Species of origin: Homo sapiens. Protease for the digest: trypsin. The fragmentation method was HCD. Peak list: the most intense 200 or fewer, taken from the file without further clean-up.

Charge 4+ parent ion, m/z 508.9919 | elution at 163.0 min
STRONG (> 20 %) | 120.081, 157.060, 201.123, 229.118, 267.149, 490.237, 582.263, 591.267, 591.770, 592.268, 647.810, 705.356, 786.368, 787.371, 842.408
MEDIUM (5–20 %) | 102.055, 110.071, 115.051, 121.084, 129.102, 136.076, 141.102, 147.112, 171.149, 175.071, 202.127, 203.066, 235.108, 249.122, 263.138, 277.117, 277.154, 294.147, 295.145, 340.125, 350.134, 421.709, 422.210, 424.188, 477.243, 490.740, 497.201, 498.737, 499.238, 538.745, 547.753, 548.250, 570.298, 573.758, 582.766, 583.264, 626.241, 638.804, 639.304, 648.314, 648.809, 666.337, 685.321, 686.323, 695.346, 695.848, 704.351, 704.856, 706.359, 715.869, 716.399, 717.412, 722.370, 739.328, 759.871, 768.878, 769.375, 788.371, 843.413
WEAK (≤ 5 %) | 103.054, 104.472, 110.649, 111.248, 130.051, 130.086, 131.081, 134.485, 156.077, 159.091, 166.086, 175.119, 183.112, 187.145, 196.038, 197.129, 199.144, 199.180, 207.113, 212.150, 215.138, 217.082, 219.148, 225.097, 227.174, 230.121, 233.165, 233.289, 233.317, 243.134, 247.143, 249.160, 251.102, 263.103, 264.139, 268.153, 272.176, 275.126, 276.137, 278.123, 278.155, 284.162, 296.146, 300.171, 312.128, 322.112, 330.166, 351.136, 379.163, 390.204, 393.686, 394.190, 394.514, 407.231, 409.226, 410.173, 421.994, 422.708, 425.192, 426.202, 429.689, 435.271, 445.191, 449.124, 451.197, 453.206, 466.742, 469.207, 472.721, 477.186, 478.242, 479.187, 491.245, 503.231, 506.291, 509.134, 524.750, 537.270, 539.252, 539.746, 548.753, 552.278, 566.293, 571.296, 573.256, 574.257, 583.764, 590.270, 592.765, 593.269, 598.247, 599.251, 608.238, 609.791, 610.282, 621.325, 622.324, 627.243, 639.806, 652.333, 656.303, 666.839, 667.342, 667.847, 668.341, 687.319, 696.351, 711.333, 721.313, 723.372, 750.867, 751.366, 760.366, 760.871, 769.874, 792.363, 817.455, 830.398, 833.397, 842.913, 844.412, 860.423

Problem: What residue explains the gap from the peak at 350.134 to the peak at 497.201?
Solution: Difference 147.067, in line with phenylalanine (F) (residue mass 147.068).

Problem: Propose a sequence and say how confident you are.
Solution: SDFFELLSN(+0.98)HHLDSQSR
Probability: 99%
Other contenders: nothing close

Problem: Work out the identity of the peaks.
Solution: int(LS) 201.123, F immonium 120.081, y10^2+ 591.267, y8^2+ 490.237, y10-H2O^2+ 582.263, y10^2+ isotope 591.770, y7 842.408, int(LD) 229.118, int(FF-CO) 267.149, y10^2+ 2nd isotope 592.268, y11^2+ 647.810, y6 705.356, y11^2+ isotope 648.314, y8^2+ isotope 490.740, b2 203.066, y7^2+ 421.709, y10-H2O^2+ isotope 582.766, b3 350.134, y12^2+ 704.351, y9^2+ 547.753, a2 175.071, int(FE) 277.117, y4 477.243, y12^2+ isotope 704.856, H immonium 110.071, y11-H2O^2+ 638.804, y13^2+ isotope 769.375, y7 isotope 843.413, b5 626.241, int(FF) 295.145, E immonium 102.055, int(LS) isotope 202.127, y13-H2O^2+ 759.871, y13^2+ 768.878, y12-H2O^2+ 695.346, int(SN(+0.98)H) 340.125, y6 isotope 706.359, y9-H2O^2+ 538.745, int(FE-CO) 249.122, int(FFE) 424.188, F immonium isotope 121.084, int(DF-CO) 235.108, y11-H2O^2+ isotope 639.304, b4 497.201, y9^2+ isotope 548.250, y10-H2O^2+ 2nd isotope 583.264, b6 739.328, y12-H2O^2+ isotope 695.848, y7^2+ isotope 422.210, y1 175.119, int(LL-CO) 199.180, int(FEL) 390.204, y10^3+ 394.514, b6-H2O 721.313, b5 isotope 627.243, int(EL-CO) 215.138, y11-H2O^2+ 2nd isotope 639.806, int(LS-H2O) 183.112, y13-H2O^2+ isotope 760.366, y9-H2O^2+ isotope 539.252, int(EL) 243.134, y7 2nd isotope 844.412, y4 isotope 478.242, int(DF) 263.103, int(SN(+0.98)HH) 477.186, y12-H2O^2+ 2nd isotope 696.351, int(FF) isotope 296.146, b4-H2O 479.187, a6 711.333, y9^2+ 2nd isotope 548.753, int(FE) isotope 278.123, y13^2+ 2nd isotope 769.874, int(SN(+0.98)H-H2O) 322.112, y10-H2O^2+ 3rd isotope 583.764, y8^2+ 2nd isotope 491.245, y10^2+ 3rd isotope 592.765, int(FFEL) 537.270, b3 isotope 351.136, a5 598.247, int(LD) isotope 230.121, int(HH) 275.126, a4 469.207, y13-H2O^2+ 2nd isotope 760.871, y14-H2O^2+ 833.397, int(LSN(+0.98)H) 453.206, int(FFE) isotope 425.192, a5 isotope 599.251, int(N(+0.98)HHL) 503.231, b5-H2O 608.238, int(LL) 227.174, y7^2+ 2nd isotope 422.708, int(DFF) 410.173, int(FF-CO) isotope 268.153

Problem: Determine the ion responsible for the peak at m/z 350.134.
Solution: m/z: 350.134 | Ion: b3 | Description: the first 3 residues (SDF), charge 1+

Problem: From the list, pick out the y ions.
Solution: y1, y4, y6, y7, y8, y9, y10, y11, y12 and y13.